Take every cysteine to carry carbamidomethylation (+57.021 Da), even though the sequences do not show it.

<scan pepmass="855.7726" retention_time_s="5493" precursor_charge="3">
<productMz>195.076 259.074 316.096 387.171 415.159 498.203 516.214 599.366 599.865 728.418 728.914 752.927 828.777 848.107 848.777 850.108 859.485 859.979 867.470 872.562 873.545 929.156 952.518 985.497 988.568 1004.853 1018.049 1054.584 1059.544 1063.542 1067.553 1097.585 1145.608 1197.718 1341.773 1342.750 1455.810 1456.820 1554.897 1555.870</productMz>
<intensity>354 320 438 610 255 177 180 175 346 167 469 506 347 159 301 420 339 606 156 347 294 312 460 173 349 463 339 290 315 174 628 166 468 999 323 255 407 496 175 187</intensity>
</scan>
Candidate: QM[+15.9949]GVTEWYVNGSPIDTLREILK, 90%
Molecular formula: C114H181N29O36S
Theoretical neutral mass: 2564.2945 Da
Precursor error: +0.6 ppm
Matched intensity: 52%
Cleavages seen: 9 of 21
From protein: Protein Wiz (WIZ, O95785)
Position in protein: 1068-1089
Taxon: Homo sapiens
Order taken from the database: Q1-M2, G3-V4, T5-E6, G11-S12, P13-D15, T16-K22
Peak labels:
259.074  b2-NH3
316.096  b3-NH3
415.159  b4-NH3
516.214  b5-NH3
599.366  y10(2+)
728.418  y13(2+)
850.108  precursor-NH3(3+)
859.485  y15(2+)
859.979  y15(2+) iso1
872.562  y7
952.518  y16(2+)
1067.553  y18(2+)
1145.608  y20(2+)
1197.718  y10
1341.773  y12
1455.810  y13
1456.820  y13 iso1
1554.897  y14

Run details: Origin (species): Homo sapiens. Sample conditions: strain: U2OS; treatment: untreated; time: 0 h; extract: His10-SUMO-2 conjugate purification (denaturing). For digestion, trypsin was used. Peptides were fragmented with HCD.